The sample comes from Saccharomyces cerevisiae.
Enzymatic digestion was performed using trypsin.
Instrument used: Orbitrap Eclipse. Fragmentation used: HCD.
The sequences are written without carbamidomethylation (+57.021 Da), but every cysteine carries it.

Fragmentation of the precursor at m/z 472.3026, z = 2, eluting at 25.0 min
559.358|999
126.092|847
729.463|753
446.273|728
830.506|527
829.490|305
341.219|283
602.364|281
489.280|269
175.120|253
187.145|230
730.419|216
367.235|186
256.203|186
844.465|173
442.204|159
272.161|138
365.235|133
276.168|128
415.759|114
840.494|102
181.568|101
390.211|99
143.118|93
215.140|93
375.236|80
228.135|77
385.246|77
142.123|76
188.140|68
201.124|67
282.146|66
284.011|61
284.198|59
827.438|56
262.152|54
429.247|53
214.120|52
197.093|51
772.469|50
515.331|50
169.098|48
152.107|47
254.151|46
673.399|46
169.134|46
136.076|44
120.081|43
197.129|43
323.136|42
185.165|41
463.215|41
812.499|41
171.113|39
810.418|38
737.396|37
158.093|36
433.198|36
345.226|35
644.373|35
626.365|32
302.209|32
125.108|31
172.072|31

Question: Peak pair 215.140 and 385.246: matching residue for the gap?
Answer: Between the peaks lies a gap of 170.106, matching lysine (K) with acetylation, for which the residue mass is 170.106.

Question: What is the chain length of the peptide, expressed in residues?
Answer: Length: 7 residues.

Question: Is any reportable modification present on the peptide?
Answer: Yes. To report: acetylation on K3 and acetylation on K5.

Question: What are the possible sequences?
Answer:
1. LTK(+42.01)IK(+42.01)TR, 90%

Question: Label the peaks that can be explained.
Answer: 175.120 (y1 +R), 276.168 (y2 +T), 446.273 (y3 +K(+42.01)), 559.358 (y4 +I), 729.463 (y5 +K(+42.01)), 365.235 (y5++), 830.506 (y6 +T), 415.759 (y6++), 215.140 (b2 +LT), 385.246 (b3 +K(+42.01)), 158.093 (y1-NH3), 429.247 (y3-NH3), 812.499 (y6-H2O), 197.129 (b2-H2O), 367.235 (b3-H2O), 187.145 (a2), 254.151 (internal-TK(+42.01)-H2O), 256.203 (internal-K(+42.01)I-CO), 272.161 (internal-TK(+42.01)), 284.198 (internal-K(+42.01)I), 126.092 (Imm-K(ac)-NH3), 143.118 (Imm-K(ac))

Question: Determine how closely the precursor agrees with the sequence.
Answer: The computed m/z is 472.3004; the error is therefore +4.7 ppm.

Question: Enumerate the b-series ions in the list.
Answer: b2 and b3.

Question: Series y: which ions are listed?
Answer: y1, y2, y3, y4, y5 and y6.

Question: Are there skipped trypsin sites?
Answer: It has none.